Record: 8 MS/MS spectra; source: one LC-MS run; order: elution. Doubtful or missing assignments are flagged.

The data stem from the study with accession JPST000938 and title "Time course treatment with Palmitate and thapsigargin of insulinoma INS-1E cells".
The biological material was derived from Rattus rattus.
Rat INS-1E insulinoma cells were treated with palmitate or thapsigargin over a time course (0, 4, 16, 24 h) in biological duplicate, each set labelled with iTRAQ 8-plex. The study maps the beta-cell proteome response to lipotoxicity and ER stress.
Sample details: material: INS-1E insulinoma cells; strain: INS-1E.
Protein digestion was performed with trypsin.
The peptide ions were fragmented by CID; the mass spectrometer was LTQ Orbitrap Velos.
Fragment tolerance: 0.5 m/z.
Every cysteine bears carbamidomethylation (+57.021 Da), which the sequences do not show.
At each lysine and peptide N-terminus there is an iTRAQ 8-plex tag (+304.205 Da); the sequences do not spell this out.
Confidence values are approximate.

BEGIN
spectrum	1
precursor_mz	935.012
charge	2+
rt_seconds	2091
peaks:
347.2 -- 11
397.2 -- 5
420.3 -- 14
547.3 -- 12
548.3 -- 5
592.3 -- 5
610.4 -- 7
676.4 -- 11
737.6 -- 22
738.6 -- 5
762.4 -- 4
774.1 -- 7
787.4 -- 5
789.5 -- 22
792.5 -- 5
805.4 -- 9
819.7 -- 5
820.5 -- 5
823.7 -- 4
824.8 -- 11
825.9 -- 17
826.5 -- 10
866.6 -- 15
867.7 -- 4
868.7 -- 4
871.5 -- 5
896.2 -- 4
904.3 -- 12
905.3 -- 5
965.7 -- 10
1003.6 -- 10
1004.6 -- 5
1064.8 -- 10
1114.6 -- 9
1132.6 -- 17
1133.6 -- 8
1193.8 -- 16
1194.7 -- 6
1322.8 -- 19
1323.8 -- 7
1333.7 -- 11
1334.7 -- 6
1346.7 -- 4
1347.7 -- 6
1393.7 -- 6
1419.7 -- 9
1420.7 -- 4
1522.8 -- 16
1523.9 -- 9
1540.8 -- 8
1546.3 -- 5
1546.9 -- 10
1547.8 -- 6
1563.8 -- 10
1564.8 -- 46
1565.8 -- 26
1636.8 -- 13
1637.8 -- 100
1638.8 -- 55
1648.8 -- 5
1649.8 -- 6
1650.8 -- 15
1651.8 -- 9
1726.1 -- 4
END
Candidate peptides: {"KEVVEEAEN[Deamidated]GR": 0.98}
Marked peaks:
347.2 y3
547.3 y5
548.3 y5 M+1
676.4 y6
737.6 b1
738.6 b1 M+1
787.4 y7-18
805.4 y7
866.6 b2
867.7 b2 M+1
904.3 y8
905.3 y8 M+1
965.7 b3
1003.6 y9
1004.6 y9 M+1
1064.8 b4
1114.6 y10-18
1132.6 y10
1133.6 y10 M+1
1193.8 b5
1194.7 b5 M+1
1322.8 b6
1323.8 b6 M+1
1522.8 b8
1523.9 b8 M+1
1637.8 b9
1638.8 b9 M+1

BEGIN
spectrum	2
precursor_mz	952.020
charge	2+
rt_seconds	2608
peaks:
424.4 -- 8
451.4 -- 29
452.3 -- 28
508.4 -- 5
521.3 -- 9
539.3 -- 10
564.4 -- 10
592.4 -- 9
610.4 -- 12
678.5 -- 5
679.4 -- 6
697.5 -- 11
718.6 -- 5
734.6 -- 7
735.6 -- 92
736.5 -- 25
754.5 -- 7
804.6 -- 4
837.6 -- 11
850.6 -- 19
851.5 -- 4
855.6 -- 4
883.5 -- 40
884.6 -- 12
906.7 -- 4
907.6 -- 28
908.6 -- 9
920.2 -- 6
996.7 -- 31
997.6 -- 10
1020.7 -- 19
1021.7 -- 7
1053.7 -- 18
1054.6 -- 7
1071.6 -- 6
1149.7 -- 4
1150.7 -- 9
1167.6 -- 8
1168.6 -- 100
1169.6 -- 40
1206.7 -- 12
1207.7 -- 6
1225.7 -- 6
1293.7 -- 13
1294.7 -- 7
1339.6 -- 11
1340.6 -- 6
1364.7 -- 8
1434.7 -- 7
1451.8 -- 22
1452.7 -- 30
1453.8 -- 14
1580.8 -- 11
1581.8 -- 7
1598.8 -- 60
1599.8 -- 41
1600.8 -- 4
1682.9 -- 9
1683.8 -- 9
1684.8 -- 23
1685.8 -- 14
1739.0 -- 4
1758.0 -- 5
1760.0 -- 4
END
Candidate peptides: {"FSASGELGN[Deamidated]GNIK": 0.99}
Marked peaks:
424.4 a1
451.4 y1
452.3 b1
521.3 b2-18
539.3 b2
564.4 y2
592.4 b3-18
610.4 b3
678.5 y3
679.4 b4-18
697.5 b4
718.6 y4-17
735.6 y4
754.5 b5
850.6 y5
851.5 y5 M+1
855.6 a6
883.5 b6
884.6 b6 M+1
907.6 y6
908.6 y6 M+1
996.7 b7
997.6 b7 M+1
1020.7 y7
1021.7 y7 M+1
1053.7 b8
1054.6 b8 M+1
1149.7 y8
1150.7 b9-18
1168.6 b9
1169.6 b9 M+1
1206.7 y9
1225.7 b10
1293.7 y10
1294.7 y10 M+1
1339.6 b11
1340.6 b11 M+1
1364.7 y11
1451.8 y12
1452.7 b12
1453.8 b12 M+1

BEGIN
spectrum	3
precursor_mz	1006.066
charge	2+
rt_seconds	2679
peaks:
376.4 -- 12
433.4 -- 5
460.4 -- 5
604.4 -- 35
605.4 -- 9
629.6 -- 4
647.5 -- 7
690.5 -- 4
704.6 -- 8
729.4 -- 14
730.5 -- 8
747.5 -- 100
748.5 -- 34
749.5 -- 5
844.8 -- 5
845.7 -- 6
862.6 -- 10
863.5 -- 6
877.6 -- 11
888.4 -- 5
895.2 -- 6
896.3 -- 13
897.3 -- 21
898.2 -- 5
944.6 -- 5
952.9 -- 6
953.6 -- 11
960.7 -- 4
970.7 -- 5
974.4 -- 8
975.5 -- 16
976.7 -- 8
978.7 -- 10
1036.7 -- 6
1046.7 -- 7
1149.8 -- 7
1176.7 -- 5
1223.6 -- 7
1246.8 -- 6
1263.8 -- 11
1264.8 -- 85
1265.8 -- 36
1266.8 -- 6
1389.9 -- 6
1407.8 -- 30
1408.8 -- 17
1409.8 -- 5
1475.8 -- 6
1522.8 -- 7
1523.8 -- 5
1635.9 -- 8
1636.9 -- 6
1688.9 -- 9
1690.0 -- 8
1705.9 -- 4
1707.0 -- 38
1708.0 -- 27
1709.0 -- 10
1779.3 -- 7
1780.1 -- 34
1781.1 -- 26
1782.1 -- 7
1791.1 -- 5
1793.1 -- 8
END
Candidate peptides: {"ALDKLDGTEIN[Deamidated]GR": 0.95}
Marked peaks:
376.4 b1
460.4 y4
604.4 b3
605.4 b3 M+1
690.5 y6
704.6 y10^2+
729.4 y7-18
747.5 y7
748.5 y7 M+1
862.6 y8
863.5 y8 M+1
975.5 y9
1036.7 b4
1149.8 b5
1246.8 b6-18
1264.8 b6
1265.8 b6 M+1
1389.9 y10-18
1407.8 y10
1408.8 y10 M+1
1522.8 y11
1523.8 y11 M+1
1635.9 y12
1636.9 y12 M+1
1780.1 b11
1781.1 b11 M+1

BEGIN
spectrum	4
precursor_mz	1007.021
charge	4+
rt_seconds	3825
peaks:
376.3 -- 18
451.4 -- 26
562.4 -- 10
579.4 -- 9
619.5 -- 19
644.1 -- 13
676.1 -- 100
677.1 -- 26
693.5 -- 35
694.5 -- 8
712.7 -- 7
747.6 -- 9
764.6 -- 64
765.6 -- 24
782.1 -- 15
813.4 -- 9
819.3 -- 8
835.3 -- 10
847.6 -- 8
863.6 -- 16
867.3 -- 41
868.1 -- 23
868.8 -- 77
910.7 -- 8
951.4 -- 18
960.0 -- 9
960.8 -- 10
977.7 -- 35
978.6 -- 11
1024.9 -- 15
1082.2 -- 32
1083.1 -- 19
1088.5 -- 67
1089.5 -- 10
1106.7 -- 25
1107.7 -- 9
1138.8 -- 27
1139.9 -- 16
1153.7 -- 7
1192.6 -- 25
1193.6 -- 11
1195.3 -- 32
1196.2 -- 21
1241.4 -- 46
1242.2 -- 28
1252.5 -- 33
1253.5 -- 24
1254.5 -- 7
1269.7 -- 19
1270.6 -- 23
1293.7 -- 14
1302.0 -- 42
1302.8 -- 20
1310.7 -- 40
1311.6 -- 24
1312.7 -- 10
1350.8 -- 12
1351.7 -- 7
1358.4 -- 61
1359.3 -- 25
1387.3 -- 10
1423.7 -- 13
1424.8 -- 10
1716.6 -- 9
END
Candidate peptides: {"APGRGMM[Dioxidation]EALPDGLSVEDILNVLGM[Oxidation]ENVANQK": 0.50, "APGRGM[Dioxidation]MEALPDGLSVEDILNVLGM[Oxidation]ENVANQK": 0.35}
Marked peaks (first sequence):
376.3 b1
451.4 y1
562.4 y2-17
579.4 y2
619.5 b9^2+
676.1 b10^2+
693.5 y3
694.5 y3 M+1
712.7 y10^2+
764.6 y4
765.6 y4 M+1
782.1 b12^2+
819.3 y12^2+
863.6 y5
867.3 b14^2+
910.7 b15^2+
960.0 b16^2+
977.7 y6
978.6 y6 M+1
1024.9 b17^2+
1082.2 b18^2+
1106.7 y7
1107.7 y7 M+1
1138.8 b19^2+
1195.3 b20^2+
1252.5 b21^2+
1293.7 y9-17
1302.0 b22^2+
1310.7 y9
1311.6 y9 M+1
1350.8 b10
1351.7 b10 M+1
1358.4 b23^2+
1423.7 y10
1424.8 y10 M+1

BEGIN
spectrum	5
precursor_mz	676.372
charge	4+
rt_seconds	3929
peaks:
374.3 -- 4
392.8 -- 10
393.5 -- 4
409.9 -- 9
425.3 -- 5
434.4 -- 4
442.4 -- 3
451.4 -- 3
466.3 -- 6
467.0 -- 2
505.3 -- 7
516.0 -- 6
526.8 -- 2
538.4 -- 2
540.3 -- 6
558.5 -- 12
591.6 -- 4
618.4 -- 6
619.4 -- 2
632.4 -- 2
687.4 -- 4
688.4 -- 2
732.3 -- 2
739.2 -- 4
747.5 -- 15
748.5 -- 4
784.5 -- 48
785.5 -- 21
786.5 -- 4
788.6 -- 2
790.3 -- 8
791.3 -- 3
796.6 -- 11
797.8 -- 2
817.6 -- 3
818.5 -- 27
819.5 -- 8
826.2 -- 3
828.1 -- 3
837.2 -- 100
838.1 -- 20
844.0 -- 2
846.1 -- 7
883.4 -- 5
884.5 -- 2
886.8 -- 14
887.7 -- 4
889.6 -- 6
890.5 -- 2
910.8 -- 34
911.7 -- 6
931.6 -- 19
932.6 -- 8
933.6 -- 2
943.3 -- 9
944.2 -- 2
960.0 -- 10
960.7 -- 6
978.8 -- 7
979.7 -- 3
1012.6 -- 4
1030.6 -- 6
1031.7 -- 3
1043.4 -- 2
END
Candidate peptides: {"EALEALVPVTIEVEVPFDLHR + a sodium ion in place of a proton (+21.982 Da) (site open)": 0.90}
Marked peaks:
392.8 y6^2+
409.9 b5^2+
425.3 y3
434.4 b1
505.3 b2
540.3 y4
558.5 y14^3+
618.4 b3
619.4 b3 M+1
687.4 y5
688.4 y5 M+1
747.5 b4
748.5 b4 M+1
784.5 y6
785.5 y6 M+1
788.6 y13^2+
796.6 b12^2+
818.5 b5
819.5 b5 M+1
837.2 y14^2+ or b13-18^2+
883.4 y7
884.5 y7 M+1
886.8 y15^2+
910.8 b14^2+
931.6 b6
932.6 b6 M+1
943.3 y16^2+
960.0 b15^2+
1012.6 y8
1030.6 b7
1031.7 b7 M+1

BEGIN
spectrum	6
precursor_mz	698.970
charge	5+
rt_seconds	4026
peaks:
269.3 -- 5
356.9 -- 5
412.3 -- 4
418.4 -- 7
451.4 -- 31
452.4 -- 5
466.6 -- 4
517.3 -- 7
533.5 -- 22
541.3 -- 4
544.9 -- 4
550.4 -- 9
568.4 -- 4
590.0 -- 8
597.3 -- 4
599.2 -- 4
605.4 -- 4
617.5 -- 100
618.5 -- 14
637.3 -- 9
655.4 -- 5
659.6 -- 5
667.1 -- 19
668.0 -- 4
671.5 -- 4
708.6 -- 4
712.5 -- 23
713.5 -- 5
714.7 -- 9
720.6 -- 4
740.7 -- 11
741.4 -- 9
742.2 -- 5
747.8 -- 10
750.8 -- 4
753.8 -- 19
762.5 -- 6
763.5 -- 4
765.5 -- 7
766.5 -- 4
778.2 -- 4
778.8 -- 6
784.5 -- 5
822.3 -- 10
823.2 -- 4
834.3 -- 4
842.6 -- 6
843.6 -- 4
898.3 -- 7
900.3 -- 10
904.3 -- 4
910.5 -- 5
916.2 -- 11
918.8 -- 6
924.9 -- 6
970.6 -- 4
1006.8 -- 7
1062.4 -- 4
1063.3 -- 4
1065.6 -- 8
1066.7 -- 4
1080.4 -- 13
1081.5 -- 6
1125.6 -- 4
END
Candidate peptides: {"IVSSASTDLQDYTYYFVPAPW[Dioxidation]LSVK": 0.85}
Marked peaks:
418.4 b1
451.4 y1
452.4 y1 M+1
517.3 b2
533.5 y6^2+ or b8^2+
550.4 y2
617.5 y8^2+
637.3 y3
667.1 y9^2+
740.7 y10^2+
762.5 b5
763.5 b5 M+1
822.3 y11^2+
916.2 b14-18^2+
1065.6 y6 or b8
1080.4 b16^2+

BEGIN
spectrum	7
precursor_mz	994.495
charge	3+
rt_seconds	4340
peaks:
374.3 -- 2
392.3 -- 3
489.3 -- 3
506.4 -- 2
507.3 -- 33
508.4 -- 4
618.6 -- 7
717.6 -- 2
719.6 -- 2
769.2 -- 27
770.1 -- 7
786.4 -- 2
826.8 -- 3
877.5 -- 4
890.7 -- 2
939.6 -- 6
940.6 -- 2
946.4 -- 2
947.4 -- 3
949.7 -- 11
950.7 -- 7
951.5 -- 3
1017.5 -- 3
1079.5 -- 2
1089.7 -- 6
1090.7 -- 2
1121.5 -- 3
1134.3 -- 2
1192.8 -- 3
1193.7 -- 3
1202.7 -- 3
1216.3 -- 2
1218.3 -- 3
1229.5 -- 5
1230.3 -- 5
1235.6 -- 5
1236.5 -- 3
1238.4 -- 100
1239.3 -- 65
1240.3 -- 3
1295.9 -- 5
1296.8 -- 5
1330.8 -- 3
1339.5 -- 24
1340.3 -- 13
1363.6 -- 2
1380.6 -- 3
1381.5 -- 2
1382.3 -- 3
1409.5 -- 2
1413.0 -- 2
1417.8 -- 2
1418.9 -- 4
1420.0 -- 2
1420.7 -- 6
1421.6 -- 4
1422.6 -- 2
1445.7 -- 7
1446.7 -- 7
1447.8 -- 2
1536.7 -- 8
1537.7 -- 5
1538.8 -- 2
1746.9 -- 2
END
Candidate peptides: {"SDPLCVLLQDVGGAW[Dioxidation]AELCRTER": 0.85}
Marked peaks:
392.3 b1
489.3 b2-18
507.3 b2
508.4 b2 M+1
717.6 b4
719.6 y12^2+
769.2 y13^2+
877.5 b5
946.4 y7-17
1017.5 y8-17
1089.7 b7
1090.7 b7 M+1
1202.7 b8
1235.6 y9-17
1236.5 y9-17 M+1
1238.4 y21^2+
1295.9 y22^2+
1339.5 b21^2+
1380.6 y11
1381.5 y11 M+1
1445.7 b10
1446.7 b10 M+1
1536.7 y13
1537.7 y13 M+1

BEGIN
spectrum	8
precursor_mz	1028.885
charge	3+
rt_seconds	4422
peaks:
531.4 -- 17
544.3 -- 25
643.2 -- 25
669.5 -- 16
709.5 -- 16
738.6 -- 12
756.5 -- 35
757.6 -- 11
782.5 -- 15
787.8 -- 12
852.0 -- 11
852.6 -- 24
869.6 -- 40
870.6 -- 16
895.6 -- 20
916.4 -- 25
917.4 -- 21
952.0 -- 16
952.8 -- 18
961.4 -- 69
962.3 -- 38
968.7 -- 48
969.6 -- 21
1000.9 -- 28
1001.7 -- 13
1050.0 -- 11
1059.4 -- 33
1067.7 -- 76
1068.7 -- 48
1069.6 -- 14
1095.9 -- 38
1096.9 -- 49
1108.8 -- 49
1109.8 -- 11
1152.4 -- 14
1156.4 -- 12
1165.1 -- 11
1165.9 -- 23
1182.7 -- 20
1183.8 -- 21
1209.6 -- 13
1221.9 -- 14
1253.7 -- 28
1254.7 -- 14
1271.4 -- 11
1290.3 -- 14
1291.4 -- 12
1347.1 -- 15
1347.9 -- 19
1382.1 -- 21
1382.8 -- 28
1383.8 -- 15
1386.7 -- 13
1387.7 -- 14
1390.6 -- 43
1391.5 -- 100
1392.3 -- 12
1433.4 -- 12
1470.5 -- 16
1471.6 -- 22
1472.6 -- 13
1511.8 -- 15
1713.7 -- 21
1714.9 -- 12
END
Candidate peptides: {"SNYLLNTTIAGVEEADVVLLVGTNPR with a sodium ion in place of a proton (+21.982 Da); the site is not settled": 0.90}
Marked peaks:
544.3 y5
669.5 b3
756.5 y7
757.6 y7 M+1
782.5 b4
852.0 b13^2+
869.6 y8
870.6 y8 M+1
895.6 b5
916.4 b14^2+
952.0 b15^2+
968.7 y9
969.6 y9 M+1
1059.4 b17^2+
1067.7 y10
1068.7 y10 M+1
1095.9 y21^2+
1108.8 b18^2+
1152.4 y22^2+
1156.4 b19-18^2+
1165.1 b19^2+
1182.7 y11
1221.9 b20^2+
1253.7 y12
1254.7 y12 M+1
1271.4 b21^2+
1290.3 y24^2+
1347.1 y25^2+
1382.8 y13
1383.8 y13 M+1